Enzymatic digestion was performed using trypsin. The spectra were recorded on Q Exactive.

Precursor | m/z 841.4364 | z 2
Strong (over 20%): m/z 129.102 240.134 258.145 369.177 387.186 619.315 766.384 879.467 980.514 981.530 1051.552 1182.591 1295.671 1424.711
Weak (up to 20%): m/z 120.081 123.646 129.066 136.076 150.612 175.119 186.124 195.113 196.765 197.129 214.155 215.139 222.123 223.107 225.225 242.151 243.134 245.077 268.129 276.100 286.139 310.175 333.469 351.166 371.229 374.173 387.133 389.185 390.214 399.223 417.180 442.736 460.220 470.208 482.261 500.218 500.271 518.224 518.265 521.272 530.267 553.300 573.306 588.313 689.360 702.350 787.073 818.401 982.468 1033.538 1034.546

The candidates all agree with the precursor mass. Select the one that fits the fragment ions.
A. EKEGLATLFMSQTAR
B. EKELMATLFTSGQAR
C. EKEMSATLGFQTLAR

B: EKELMATLFTSGQAR.

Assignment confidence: 99%
Assignments: 120.08 [immonium F], 175.12 [y1], 197.13 [internal TL-H2O], 215.14 [internal TL], 240.13 [b2-H2O], 243.13 [internal EL], 258.15 [b2], 369.18 [b3-H2O], 371.23 [internal KEL], 374.17 [internal ELM], 387.19 [b3], 482.26 [b4-H2O], 500.27 [b4], 518.27 [y5], 619.32 [y6], 702.35 [b6], 766.38 [y7], 879.47 [y8], 980.51 [y9], 1033.54 [y10-H2O], 1034.55 [y10-H2O iso1], 1051.55 [y10], 1182.59 [y11], 1295.67 [y12], 1424.71 [y13]